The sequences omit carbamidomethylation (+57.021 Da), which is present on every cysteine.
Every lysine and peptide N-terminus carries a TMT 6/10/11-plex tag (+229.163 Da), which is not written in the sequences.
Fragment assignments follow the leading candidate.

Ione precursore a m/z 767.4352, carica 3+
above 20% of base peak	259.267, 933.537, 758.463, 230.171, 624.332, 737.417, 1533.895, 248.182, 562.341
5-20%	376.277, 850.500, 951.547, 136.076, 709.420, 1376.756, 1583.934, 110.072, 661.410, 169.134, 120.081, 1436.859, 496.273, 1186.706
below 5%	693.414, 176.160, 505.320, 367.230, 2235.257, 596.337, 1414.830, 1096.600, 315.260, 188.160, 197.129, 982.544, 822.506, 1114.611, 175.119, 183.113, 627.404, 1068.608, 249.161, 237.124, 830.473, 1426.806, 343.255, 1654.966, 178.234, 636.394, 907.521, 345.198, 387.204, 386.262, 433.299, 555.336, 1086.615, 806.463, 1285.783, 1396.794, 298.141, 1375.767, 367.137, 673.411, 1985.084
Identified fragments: y_1 +K (376.277), y_2 +E (505.320), y_3 +G (562.341), y_4 +V (661.410), y_5 +P (758.463), b_1 +H (367.230), b_2 +E (496.273), b_3 +Q (624.332), b_4 +I (737.417), b_5 +L (850.500), b_6 +T (951.547), b_7 +Y (1114.611), y_13-NH3++ (830.473), b_6-H2O (933.537), b_7-H2O (1096.600), a_3 (596.337), a_4 (709.420), a_5 (822.506), a_7 (1086.615), PV-CO internal (169.134), PV internal (197.129), imm(H) (110.072), imm(Y) (136.076), tag ion (230.171)
Best candidate: HEQILTYIDSLPVGEK (99%)
Modifications: only the fixed ones
Elemental formula: C99[13C]8H172N22[15N]2O31
Calculated mass: 2299.2829 Da
Share of listed intensity explained: 55%
Bond coverage: 12 of 15
Organism: Bacillus subtilis
Precursor neutral mass: 2299.284 Da

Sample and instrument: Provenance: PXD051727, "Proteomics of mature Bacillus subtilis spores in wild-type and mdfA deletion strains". Origin (species): Bacillus subtilis PY79. Conditions of this sample: strain: PY79; material: mature spores; extract: high pH reversed-phase peptide fraction; fraction: 5. For digestion, trypsin was used. Instrument of acquisition: Orbitrap Fusion.